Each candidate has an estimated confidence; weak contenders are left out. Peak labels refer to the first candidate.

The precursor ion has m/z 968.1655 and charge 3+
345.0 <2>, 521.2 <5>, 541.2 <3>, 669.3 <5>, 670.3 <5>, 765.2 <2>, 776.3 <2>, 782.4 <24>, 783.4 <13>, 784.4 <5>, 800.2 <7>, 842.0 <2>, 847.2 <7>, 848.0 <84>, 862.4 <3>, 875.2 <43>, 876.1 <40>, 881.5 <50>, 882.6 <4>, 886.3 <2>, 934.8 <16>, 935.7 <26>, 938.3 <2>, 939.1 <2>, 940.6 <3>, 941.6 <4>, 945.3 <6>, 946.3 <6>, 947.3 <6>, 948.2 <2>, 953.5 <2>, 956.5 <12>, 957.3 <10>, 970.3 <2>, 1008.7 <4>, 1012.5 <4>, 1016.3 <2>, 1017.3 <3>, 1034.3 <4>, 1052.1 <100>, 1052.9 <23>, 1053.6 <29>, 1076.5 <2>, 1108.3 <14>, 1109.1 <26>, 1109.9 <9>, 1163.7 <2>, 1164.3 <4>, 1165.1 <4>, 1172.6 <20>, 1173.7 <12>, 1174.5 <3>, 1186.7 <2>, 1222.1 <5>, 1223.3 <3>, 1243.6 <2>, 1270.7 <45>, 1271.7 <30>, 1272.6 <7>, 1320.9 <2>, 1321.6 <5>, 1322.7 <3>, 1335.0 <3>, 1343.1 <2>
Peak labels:
y4 521.2
b5-H2O 541.2
b6-H2O 669.3
b7-H2O or y20^3 782.4
y7 862.4
y23-H2O^3 875.2
y23^3 881.5
y16^2 934.8
y18^2 1052.1
y19^2 1109.1
y20^2 1172.6
y21^2 1222.1
y22^2 1270.7
Peptide call: FNTPVQIYAPFTYDAVNVIIDAM(ox)KR
P(correct): 0.99
Chemical formula: C134H204N32O38S
Calculated mass: 2901.4735 Da
Error: +0.4 ppm
Explained intensity: 44%
Bond coverage: 9 of 24
Precursor neutral mass: 2901.475 Da
Residues whose order the peaks leave open: F1-N2, Y8-A9, P10-V18, I19-D21, A22-R25

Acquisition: Cell pellets lysed in LDS buffer with bead-beating, short SDS-PAGE migration, in-gel trypsin digestion, nanoLC C18 gradient, LTQ-Orbitrap XL MS/MS. Proteins were subjected to digestion with trypsin. Fragments were measured at unit resolution, so match them within 0.5 m/z.